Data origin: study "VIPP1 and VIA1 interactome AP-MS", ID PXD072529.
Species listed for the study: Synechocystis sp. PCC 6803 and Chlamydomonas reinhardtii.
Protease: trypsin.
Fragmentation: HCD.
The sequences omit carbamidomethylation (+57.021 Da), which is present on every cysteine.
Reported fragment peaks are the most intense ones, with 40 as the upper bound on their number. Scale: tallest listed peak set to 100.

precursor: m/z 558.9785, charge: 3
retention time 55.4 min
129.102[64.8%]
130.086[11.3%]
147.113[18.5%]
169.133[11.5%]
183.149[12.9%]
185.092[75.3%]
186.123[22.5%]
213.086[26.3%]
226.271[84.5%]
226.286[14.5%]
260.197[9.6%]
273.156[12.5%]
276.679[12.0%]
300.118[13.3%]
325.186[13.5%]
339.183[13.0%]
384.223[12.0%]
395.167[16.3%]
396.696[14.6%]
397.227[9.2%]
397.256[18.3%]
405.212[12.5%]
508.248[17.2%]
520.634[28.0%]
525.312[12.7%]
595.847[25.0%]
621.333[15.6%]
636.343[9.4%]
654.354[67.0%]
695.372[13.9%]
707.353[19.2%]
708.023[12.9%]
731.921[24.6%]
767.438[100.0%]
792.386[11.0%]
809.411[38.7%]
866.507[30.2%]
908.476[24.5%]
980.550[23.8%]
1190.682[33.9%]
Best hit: DPSGKPINVLEQHIK (99%)
Modified residues: none | Precursor mass error: +2.1 ppm | Explained intensity: 81% | Backbone bonds with an ion: 12 of 14 | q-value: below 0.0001 | Protein: UDP-arabinopyranose mutase (EZY11, A2PZC2) | Protein positions: 105-119 | Taxon: Chlamydomonas reinhardtii | Measured neutral mass: 1673.914 Da | Order not shown by the fragments: G4-K5, P6-I7
Fragment ions:
mz,ion
147.113,y1
260.197,y2
397.256,y3
525.312,y4
654.354,y5
767.438,y6
384.223,y6^2
866.507,y7
980.550,y8
1190.682,y10
595.847,y10^2
731.921,y13^2
520.634,y14^3
213.086,b2
300.118,b3
695.372,b7
809.411,b8
405.212,b8^2
908.476,b9
129.102,y1-H2O
130.086,y1-NH3
636.343,y5-H2O
339.183,b7-H2O^2
792.386,b8-NH3
396.696,b8-NH3^2
185.092,a2
186.123,internal GK
273.156,internal SGK
325.186,internal PIN
395.167,internal EQH
508.248,internal LEQH